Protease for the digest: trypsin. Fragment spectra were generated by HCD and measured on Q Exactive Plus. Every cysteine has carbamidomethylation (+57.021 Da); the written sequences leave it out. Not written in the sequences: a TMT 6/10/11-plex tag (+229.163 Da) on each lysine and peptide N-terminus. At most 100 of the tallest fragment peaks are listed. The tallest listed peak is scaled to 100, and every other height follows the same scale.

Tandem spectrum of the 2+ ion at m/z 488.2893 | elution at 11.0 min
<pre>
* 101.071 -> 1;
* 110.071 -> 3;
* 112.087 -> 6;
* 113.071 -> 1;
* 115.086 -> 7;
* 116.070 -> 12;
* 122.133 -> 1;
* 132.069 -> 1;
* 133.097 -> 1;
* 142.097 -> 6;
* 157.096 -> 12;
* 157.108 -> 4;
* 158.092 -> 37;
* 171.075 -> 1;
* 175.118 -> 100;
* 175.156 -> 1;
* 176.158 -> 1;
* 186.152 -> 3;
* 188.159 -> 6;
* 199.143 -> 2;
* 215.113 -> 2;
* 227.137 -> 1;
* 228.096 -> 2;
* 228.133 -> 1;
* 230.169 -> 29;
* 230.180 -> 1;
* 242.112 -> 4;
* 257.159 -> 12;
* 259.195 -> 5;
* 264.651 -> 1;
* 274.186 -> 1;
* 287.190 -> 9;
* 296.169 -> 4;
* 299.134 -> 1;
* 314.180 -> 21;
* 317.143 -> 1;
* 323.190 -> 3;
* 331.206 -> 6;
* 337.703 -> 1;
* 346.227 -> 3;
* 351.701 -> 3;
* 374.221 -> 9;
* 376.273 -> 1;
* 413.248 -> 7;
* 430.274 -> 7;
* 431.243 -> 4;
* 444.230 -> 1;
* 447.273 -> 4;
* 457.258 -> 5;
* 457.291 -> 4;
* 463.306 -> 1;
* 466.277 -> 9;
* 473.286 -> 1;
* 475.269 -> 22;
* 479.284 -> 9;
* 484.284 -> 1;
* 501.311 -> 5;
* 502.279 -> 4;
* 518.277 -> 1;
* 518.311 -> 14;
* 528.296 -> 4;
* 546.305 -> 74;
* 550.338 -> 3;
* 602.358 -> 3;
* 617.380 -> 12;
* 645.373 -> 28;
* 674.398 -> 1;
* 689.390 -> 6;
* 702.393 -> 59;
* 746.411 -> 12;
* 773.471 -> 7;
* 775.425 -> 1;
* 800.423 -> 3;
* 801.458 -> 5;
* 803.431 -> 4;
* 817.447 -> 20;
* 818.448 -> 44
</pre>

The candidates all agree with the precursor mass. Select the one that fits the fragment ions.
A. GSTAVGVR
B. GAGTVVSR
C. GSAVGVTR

A (GSTAVGVR).

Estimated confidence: confident
Peak labels: y1 at 175.118, b4 at 546.305, b6 at 702.393, y1-NH3 at 158.092, intact tag at 230.169, b5 at 645.373, b3 at 475.269, y3-NH3 at 314.180, a4 at 518.311, int. VG at 157.096, y2-NH3 at 257.159, a5 at 617.380, b1 at 287.190, b2 at 374.221, parent-H2O²⁺ at 479.284, y4-NH3 at 413.248, y4 at 430.274, a7 at 773.471, y7 at 689.390, imm R-NH3 at 112.087, y3 at 331.206, a1 at 259.195, b3-H2O at 457.258, b7 at 801.458, y5 at 501.311, a3 at 447.273, b4-H2O at 528.296, y1-H2O at 157.108, a2 at 346.227, y6 at 602.358, int. AVG at 228.133, y2 at 274.186, a6 at 674.398, y5-NH3 at 484.284